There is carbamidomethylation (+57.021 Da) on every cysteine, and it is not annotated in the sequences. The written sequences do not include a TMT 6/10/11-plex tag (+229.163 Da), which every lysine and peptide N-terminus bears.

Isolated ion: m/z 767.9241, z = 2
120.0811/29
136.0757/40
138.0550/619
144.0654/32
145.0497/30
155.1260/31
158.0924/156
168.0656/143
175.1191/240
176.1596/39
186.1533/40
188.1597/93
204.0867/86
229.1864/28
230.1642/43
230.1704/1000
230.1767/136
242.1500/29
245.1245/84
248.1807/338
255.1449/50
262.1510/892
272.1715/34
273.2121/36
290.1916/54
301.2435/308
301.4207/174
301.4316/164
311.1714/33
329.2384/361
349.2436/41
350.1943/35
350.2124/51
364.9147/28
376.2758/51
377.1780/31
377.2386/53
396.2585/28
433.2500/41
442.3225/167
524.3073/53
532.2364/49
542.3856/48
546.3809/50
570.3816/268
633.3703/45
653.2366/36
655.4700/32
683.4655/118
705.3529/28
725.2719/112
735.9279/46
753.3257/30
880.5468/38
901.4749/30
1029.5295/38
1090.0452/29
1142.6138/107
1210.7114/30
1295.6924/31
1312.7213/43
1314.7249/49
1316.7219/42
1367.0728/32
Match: VLQLM(ox)NLTDSR
Match probability: 0.90
Not ruled out: -
PTMs: oxidation on M5; Calculated mass: 1533.8388 Da; Mass error: -3.3 ppm; Matched intensity: 55%; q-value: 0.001; Source protein: Exportin-7 (Xpo7, Q9EPK7); Protein's organism: Mus musculus; Order not fixed by the main ion series: N6-T8
Explained peaks: 230.1704: tag ion, 262.1510: y2, 329.2384: b1, 301.2435: a1, 570.3816: b3, 175.1191: y1, 442.3225: b2, 158.0924: y1-NH3, 683.4655: b4, 1142.6138: y10-CH4SO, 245.1245: y2-NH3, 542.3856: a3, 735.9279: precursor-CH4SO++, 880.5468: b6-CH4SO, 1029.5295: y9-CH4SO, 655.4700: a4, 377.1780: y3, 901.4749: y8-CH4SO, 705.3529: y6

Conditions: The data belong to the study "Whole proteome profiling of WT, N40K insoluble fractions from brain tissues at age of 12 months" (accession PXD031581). Taxon: Mus musculus. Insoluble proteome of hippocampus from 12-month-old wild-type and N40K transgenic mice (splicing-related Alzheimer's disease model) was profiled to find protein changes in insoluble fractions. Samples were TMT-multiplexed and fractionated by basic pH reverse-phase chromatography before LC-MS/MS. Recorded for this sample: run type: fraction series; material: hippocampus; time: 12 months of age; extract: RIPA-insoluble fraction (8 M urea, 2% SDS); tmt mix: wild type and N40K transgenic; fraction: 36. The protease here was trypsin. Setup: Q Exactive HF, HCD.